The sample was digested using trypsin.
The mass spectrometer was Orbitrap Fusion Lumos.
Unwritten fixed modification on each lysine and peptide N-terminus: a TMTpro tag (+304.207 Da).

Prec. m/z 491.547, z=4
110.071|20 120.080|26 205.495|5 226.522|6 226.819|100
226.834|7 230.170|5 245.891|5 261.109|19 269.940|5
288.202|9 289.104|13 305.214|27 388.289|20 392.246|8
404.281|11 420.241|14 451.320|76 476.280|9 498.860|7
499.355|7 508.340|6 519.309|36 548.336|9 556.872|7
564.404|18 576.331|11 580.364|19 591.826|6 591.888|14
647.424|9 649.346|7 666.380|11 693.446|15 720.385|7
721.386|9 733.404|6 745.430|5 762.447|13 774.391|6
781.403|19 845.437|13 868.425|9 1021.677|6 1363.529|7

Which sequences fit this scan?
VDFDADKLK (99%)

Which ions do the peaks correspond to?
{"y1": 451.320, "b2": 519.309, "tag ion": 305.214, "imm. F": 120.080, "b4": 781.403, "y2": 564.404, "y5++": 591.888, "b3": 666.380, "b1": 404.281, "y3++": 498.860}